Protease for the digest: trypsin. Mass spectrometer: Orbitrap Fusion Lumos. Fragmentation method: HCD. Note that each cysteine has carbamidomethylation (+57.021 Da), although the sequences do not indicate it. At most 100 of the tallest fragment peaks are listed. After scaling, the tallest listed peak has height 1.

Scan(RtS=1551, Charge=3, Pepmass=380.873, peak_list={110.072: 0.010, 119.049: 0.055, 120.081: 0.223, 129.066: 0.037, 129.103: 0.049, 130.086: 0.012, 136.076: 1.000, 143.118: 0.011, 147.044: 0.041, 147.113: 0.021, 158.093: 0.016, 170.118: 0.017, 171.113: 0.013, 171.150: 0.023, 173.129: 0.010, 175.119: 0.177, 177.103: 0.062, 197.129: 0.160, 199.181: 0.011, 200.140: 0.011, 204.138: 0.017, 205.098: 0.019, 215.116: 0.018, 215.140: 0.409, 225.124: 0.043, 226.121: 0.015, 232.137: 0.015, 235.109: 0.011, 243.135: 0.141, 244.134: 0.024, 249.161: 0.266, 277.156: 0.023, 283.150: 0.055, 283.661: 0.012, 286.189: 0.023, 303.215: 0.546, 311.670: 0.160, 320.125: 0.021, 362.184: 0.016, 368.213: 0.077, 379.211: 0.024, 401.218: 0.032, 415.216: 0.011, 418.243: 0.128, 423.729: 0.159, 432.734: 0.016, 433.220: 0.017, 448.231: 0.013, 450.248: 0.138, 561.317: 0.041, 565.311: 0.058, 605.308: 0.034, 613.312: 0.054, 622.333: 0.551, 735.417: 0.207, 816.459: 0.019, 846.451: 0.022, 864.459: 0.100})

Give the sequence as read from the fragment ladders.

The precursor at m/z 380.873, charge 3+, has a neutral mass of 1139.597 Da.

y series, read from the C-terminus, starting from water plus a proton (19.018):
y1 175.119: +156.101 = R
y2 303.215: +128.096 = K
y3 418.243: +115.028 = D
y4 565.311: +147.068 = F
y5 622.333: +57.022 = G
y6 735.417: +113.084 = L/I
y7 864.459: +129.042 = E
Remaining mass between the last y ion and MH+: 276.15 = tentatively L/I + Y, order unknown

Together the steps give [gap 276.15]ELGFDKR, with each open stretch written as its mass. Read L as L or I.

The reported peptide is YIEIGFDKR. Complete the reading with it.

- YI: calculated 276.147, observed 276.15
Total: 1139.598 Da calculated, 1139.597 Da from the precursor.

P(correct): 0.99
Fragment assignments: 175.119 -> y_1; 303.215 -> y_2; 418.243 -> y_3; 565.311 -> y_4; 622.333 -> y_5; 311.670 -> y_5(2+); 735.417 -> y_6; 368.213 -> y_6(2+); 864.459 -> y_7; 432.734 -> y_7(2+); 277.156 -> b_2; 158.093 -> y_1-NH3; 286.189 -> y_2-NH3; 401.218 -> y_3-NH3; 605.308 -> y_5-NH3; 846.451 -> y_7-H2O; 423.729 -> y_7-H2O(2+); 249.161 -> a_2; 143.118 -> internal-IG-CO; 171.113 -> internal-IG; 177.103 -> internal-GF-CO; 205.098 -> internal-GF; 215.140 -> internal-IE-CO; 225.124 -> internal-IE-H2O; 243.135 -> internal-IE; 320.125 -> internal-GFD; 120.081 -> immonium F; 136.076 -> immonium Y